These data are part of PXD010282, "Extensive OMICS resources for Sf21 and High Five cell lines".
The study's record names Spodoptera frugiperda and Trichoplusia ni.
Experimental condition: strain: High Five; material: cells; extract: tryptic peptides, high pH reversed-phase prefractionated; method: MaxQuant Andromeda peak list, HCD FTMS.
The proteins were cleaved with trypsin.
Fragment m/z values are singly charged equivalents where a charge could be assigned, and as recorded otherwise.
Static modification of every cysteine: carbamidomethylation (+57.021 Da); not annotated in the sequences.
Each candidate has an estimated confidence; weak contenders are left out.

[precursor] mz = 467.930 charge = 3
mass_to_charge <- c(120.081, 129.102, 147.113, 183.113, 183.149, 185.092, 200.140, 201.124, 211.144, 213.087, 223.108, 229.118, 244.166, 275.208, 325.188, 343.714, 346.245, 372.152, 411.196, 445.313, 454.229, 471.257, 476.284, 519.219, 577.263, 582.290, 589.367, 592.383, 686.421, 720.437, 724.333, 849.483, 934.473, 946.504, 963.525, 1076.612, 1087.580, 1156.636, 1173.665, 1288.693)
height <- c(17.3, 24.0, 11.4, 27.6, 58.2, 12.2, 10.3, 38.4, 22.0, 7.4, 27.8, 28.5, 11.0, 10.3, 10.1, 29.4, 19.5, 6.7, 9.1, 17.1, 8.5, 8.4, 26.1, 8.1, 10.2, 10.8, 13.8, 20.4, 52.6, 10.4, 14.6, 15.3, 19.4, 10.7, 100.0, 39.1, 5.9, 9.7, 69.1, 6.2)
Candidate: LDPINEQFVAKK
Match probability: 99%
Could also be: nothing close
Modifications: none; Share of listed intensity explained: 70%; Bond coverage: 11 of 11; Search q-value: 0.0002; Source protein: ATP synthase-coupling factor 6, mitochondrial-like (LOC113506716, A0A7E5WWW9); Protein positions: 127-138; Organism: Trichoplusia ni; Order not shown by the fragments: none
Fragment ions: 963.525 is y8; 1173.665 is y10; 183.149 is internal PI-CO; 1076.612 is y9; 201.124 is a2; 229.118 is b2; 129.102 is y1-H2O; 211.144 is internal PI; 592.383 is y5; 346.245 is y3; 120.081 is immonium F; 445.313 is y4; 849.483 is y7; 185.092 is internal DP-CO; 147.113 is y1; 582.290 is internal PINEQ; 946.504 is y8-NH3; 720.437 is y6; 275.208 is y2; 200.140 is internal AK; 325.188 is internal PIN; 1156.636 is y10-NH3; 454.229 is internal PINE; 519.219 is internal NEQF; 213.087 is internal DP; 372.152 is internal NEQ; 1288.693 is y11